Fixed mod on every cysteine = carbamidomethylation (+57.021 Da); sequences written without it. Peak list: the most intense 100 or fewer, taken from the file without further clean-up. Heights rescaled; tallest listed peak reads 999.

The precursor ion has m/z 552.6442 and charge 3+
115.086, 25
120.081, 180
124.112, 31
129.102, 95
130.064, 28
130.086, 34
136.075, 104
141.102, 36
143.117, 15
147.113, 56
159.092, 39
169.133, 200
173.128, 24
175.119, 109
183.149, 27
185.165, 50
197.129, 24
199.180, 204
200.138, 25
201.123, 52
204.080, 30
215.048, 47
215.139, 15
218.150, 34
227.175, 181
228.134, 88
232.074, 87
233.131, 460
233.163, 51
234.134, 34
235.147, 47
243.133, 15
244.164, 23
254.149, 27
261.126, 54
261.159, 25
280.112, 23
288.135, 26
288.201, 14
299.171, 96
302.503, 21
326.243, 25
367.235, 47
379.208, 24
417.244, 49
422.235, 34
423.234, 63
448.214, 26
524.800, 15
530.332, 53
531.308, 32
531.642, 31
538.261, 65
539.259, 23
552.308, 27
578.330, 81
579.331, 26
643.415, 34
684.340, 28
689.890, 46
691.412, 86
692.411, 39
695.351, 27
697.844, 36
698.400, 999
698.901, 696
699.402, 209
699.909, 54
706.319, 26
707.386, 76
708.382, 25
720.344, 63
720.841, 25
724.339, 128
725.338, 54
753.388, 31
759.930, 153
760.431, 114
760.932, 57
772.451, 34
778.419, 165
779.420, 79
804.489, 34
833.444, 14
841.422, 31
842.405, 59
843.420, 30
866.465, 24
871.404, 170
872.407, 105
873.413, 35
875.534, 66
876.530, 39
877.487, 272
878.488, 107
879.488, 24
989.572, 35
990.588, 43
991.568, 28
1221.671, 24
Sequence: M(+15.99)IPQRLEELILER (99%)
Molecular formula: C72H126N20O22S
Theoretical neutral mass: 1654.9076 Da
Share of listed intensity explained: 39%
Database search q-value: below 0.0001
Observed mass: 1654.911 Da
Stretches of unproven order: M1-I2, P3-E7, L11-E12
Annotation:
y1: 175.119
y3: 417.244
y4: 530.332
y5: 643.415
y6: 772.451
y11²⁺: 698.400
b2: 261.126
y11-NH3²⁺: 689.890
b2-CH4SO: 197.129
b4-CH4SO: 422.235
b7-H2O: 866.465
b10-H2O: 1221.671
a2: 233.131
parent-CH4SO³⁺: 531.308
internal PQRLEE: 753.388
a2 13C: 234.134
parent-CH4SO³⁺ 13C: 531.642
y11²⁺ 13C: 698.901
y11²⁺ 13C2: 699.402
y11²⁺ 13C3: 699.909
Probable second peptide in the scan: ILVATNLFGR, 2+, precursor 552.33. Ions: b2 227.175, b3 326.243, y3 379.208, y6 707.386, y7 778.419, y8 877.487

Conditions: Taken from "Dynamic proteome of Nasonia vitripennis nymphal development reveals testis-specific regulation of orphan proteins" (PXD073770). Sample from Nasonia vitripennis. Protease for the digest: trypsin. The spectra were recorded on Q Exactive HF.